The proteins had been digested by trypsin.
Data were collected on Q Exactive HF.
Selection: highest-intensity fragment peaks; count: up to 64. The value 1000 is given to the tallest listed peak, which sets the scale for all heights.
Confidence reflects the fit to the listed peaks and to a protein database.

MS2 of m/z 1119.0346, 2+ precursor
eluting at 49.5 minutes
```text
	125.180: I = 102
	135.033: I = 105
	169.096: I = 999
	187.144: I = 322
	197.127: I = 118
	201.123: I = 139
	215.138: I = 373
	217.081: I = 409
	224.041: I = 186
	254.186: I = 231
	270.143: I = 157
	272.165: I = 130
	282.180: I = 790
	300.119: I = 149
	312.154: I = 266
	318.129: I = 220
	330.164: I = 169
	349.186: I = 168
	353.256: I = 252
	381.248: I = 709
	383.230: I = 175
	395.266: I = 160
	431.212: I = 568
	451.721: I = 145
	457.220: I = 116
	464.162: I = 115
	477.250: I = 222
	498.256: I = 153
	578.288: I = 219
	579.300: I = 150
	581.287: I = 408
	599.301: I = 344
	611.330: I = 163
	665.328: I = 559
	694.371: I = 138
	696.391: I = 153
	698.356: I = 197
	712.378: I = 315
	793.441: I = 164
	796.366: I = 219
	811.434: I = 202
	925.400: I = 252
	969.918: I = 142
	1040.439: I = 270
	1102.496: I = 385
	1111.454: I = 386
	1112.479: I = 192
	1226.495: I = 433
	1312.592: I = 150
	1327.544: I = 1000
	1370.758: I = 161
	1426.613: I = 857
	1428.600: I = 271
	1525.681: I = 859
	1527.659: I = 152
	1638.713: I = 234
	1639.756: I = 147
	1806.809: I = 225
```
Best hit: LTDTPAIVVTDADEMSTQMAK
Confidence: almost certain, 99%
Other candidates: none in contention
Mods: none
Calculated monoisotopic mass: 2236.0603 Da
Matched intensity: 71%
Backbone bonds with an ion: 15 of 20
Residues whose order the peaks leave open: L1-T2, P5-A6, D11-A12, M19-K21
Peak assignments:
mz,ion
169.096,int(PA)
187.144,a2
197.127,b2-H2O
201.123,y2-NH3
215.138,b2
217.081,int(TD)
270.143,int(TPA)
282.180,int(PAI)
300.119,int(TDT-H2O)
312.154,b3-H2O
318.129,int(TDT)
330.164,b3
349.186,y3
381.248,int(PAIV)
383.230,int(TPAI)
431.212,b4
477.250,y4
578.288,y5
581.287,b6-H2O
599.301,b6
665.328,y6
694.371,b7-H2O
712.378,b7
793.441,b8-H2O
796.366,y7
925.400,y8
1040.439,y9
1226.495,y11
1327.544,y12
1426.613,y13
1525.681,y14